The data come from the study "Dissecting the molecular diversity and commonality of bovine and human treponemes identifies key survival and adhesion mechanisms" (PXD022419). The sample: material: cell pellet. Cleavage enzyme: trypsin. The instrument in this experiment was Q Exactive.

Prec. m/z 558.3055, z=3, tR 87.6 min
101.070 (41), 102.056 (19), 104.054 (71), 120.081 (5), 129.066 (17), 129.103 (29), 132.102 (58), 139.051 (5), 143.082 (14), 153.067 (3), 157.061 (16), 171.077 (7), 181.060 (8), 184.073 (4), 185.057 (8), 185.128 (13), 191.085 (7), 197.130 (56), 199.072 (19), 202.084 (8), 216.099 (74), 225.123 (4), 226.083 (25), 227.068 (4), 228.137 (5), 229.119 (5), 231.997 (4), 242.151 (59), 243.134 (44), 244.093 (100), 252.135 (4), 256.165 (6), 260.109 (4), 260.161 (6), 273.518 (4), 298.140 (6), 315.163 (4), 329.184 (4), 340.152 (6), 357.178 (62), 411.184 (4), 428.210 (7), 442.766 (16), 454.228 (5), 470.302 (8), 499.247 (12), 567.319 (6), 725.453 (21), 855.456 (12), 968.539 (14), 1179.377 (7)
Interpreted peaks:
b2	244.093
a2	216.099
imm M	104.054
b3	357.178
y2-H2O	242.151
y1	132.102
y2-NH3	243.134
imm Q	101.070
b2-H2O	226.083
imm E	102.056
int(AA)	143.082
b9	968.539
int(LA)	185.128
b5	499.247
b8	855.456
int(NS)	202.084
b4	428.210
y2	260.161
b3-NH3	340.152
int(LAA)	256.165
int(DL)	229.119
a3	329.184
b4-NH3	411.184
b2-NH3	227.068
int(NS-H2O)	184.073
Shortlist:
#1 NELAALKDLLNSMQI	almost certain
Theoretical neutral mass: 1671.8866 Da
Bonds covered: 8 of 14
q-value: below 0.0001
Precursor neutral mass: 1671.895 Da
Residues whose order the peaks leave open: N1-E2, L6-D8, L10-M13